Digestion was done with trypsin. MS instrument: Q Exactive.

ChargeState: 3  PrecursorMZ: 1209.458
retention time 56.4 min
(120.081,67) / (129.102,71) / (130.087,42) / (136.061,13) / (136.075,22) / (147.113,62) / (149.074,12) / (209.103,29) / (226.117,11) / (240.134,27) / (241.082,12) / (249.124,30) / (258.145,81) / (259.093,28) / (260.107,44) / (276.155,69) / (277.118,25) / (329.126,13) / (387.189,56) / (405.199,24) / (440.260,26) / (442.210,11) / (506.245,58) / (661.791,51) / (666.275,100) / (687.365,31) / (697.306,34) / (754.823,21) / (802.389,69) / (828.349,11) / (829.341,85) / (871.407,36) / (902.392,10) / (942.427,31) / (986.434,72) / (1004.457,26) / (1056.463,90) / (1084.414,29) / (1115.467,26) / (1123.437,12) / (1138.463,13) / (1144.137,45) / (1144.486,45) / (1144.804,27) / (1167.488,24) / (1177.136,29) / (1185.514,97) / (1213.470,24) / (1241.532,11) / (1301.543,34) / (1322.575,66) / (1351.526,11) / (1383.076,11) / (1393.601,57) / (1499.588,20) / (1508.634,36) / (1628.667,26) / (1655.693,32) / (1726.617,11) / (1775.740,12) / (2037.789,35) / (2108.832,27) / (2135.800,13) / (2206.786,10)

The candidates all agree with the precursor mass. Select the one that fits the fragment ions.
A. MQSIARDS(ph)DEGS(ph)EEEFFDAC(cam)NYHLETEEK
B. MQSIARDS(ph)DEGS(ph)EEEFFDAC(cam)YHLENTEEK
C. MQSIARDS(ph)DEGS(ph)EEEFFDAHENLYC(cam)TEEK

C
b and y ions matched to peaks: 17 for A, 17 for B and 22 for C.

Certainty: almost certain, 98%
Identified fragments:
120.081 F immonium
129.102 y1-H2O
130.087 y1-NH3
136.075 Y immonium
147.113 y1
209.103 internal AH
241.082 internal EE-H2O
249.124 internal EF-CO
258.145 y2-H2O
259.093 internal EE
260.107 b2
276.155 y2
277.118 internal EF
329.126 b3-H2O
387.189 y3-H2O
405.199 y3
442.210 b4-H2O
506.245 y4
661.791 y10²⁺
666.275 y5
687.365 b6
697.306 y11²⁺
754.823 y12²⁺
802.389 b7
828.349 y13²⁺
829.341 y6
871.407 b8-H3PO4
942.427 y7
986.434 b9-H3PO4
1056.463 y8
1084.414 b9
1115.467 b10-H3PO4
1167.488 y9-H2O
1185.514 y9
1213.470 b10
1322.575 y10
1393.601 y11
1499.588 y24-H3PO4²⁺
1508.634 y12
1655.693 y13
1726.617 b15-H3PO4
2135.800 b18-H3PO4